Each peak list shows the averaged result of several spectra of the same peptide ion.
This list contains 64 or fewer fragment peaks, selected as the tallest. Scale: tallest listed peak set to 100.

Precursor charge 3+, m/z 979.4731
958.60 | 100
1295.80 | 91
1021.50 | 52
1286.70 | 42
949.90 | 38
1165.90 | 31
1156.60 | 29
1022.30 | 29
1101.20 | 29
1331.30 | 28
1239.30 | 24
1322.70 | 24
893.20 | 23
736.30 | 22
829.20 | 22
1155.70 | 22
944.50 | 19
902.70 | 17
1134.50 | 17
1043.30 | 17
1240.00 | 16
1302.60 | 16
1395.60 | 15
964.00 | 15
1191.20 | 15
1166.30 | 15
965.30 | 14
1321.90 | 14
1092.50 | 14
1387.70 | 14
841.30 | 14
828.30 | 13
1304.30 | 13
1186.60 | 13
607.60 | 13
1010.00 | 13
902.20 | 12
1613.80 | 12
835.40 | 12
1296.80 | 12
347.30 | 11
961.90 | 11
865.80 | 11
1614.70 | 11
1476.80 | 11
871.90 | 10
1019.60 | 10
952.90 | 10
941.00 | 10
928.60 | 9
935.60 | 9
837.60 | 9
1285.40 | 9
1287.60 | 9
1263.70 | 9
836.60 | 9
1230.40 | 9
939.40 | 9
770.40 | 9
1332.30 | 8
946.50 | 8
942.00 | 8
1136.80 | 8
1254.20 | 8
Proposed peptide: SVTHETDLDEFLNTAELGEVEFIAEK
Confidence: 99%
Formula: C129H198N30O48; Calculated mass: 2935.3975 Da; Share of listed intensity explained: 52%; Bonds covered: 12 of 25; Protein's organism: Schizosaccharomyces pombe; Order taken from the database: S1-D7, L8-L12, N13-A15, G18-E19
Peak annotations: 347.30 (y3) | 736.30 (y6) | 770.40 (b7) | 828.30 (b15-H2O^2) | 835.40 (y7) | 837.60 (b15^2) | 902.20 (b16^2) | 946.50 (y8-H2O) | 949.90 (b17-H2O^2 or b17-NH3^2) | 958.60 (b17^2) | 1021.50 (y9) | 1101.20 (b20^2) | 1134.50 (y10) | 1156.60 (b21-H2O^2) | 1165.90 (b21^2) | 1239.30 (b22^2) | 1263.70 (y11) | 1286.70 (b23-H2O^2) | 1295.80 (b23^2) | 1331.30 (b24^2) | 1387.70 (b12) | 1395.60 (b25^2)

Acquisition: The sample material stems from Schizosaccharomyces pombe. Fragmentation: CID. The fragment scans are low resolution (about ±0.5 m/z).